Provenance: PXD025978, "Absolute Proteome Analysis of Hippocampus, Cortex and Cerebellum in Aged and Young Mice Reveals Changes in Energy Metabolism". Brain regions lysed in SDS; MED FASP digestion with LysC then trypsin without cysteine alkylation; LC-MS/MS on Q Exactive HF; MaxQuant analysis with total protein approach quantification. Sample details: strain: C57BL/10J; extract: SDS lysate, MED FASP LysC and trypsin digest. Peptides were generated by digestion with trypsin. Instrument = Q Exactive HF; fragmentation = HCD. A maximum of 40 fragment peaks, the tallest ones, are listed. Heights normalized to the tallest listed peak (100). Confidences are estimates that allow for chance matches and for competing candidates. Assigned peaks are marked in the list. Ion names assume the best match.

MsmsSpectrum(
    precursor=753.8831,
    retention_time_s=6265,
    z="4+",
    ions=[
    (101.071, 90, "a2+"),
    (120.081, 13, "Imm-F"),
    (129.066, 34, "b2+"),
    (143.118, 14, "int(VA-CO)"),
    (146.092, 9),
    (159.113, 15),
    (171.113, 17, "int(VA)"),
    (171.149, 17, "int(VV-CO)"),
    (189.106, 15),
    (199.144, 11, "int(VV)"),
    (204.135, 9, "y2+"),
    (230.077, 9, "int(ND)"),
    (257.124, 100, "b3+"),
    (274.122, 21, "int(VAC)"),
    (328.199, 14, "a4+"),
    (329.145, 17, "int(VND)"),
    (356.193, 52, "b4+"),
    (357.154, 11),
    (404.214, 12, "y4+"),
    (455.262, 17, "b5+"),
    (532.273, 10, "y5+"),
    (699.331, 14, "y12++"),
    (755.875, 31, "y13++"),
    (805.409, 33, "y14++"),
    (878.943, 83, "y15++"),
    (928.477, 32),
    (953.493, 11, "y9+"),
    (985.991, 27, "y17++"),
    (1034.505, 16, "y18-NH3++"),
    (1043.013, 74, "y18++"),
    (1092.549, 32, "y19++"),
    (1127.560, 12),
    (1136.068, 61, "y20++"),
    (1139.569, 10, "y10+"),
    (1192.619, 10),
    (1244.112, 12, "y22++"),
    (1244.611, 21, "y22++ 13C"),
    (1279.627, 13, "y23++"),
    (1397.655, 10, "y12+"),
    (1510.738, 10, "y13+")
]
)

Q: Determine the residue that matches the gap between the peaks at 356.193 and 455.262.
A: The spacing comes out at 99.069. That corresponds to valine (V), residue mass 99.068.

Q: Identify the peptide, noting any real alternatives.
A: GAQVVACLSVNDVFVIEEWGRAHQAEGK 0.99

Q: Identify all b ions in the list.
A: b2, b3, b4 and b5.

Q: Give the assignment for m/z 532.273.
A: That's y5+ at m/z 532.273, in other words the last 5 residues (QAEGK), charge 1+.

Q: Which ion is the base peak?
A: m/z 257.124 = b3+; the first 3 residues (GAQ), charge 1+.

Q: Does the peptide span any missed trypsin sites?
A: Yes, 1; the enzyme did not cut after R21.